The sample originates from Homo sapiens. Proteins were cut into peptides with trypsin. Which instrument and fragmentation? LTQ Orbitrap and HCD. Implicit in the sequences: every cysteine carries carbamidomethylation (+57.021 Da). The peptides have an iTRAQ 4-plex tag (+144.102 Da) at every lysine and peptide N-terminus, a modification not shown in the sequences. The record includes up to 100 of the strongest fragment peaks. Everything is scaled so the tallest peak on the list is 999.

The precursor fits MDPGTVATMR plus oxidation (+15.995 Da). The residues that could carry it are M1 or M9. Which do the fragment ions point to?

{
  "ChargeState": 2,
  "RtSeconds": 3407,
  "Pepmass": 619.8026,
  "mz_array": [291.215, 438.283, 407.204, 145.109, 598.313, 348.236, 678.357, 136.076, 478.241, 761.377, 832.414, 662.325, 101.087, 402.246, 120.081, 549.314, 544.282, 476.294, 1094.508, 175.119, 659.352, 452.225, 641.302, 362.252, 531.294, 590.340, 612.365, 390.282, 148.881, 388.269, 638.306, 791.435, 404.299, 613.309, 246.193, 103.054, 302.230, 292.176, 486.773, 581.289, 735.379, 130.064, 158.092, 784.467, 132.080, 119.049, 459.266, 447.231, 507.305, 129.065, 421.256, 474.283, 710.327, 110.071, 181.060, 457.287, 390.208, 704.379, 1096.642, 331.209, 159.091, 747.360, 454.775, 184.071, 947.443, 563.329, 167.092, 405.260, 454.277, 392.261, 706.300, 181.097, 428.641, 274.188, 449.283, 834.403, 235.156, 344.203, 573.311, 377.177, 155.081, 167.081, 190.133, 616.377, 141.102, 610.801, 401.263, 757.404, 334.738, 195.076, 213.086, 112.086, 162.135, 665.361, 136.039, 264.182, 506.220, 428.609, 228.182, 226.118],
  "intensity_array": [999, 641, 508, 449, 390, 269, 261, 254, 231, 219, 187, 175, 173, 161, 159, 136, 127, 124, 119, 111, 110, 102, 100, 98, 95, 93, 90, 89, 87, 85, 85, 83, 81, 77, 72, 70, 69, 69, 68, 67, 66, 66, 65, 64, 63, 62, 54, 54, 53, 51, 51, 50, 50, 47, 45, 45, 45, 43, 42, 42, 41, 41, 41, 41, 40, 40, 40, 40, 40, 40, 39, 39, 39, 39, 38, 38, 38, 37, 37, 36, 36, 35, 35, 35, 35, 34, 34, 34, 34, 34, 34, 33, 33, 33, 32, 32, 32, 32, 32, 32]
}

M1 accounts for y3 at 407.204, y4 at 478.241 and y6 at 678.357, which M9 cannot do. Result: site M1, M(+15.99)DPGTVATMR.

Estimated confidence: 99%
What each peak is:
y3: 407.20
whole tag: 145.11
y6: 678.36
y4: 478.24
y1: 175.12
y7: 735.38
y1-NH3: 158.09
y9: 947.44
parent-H2O++: 610.80
immonium R-NH3: 112.09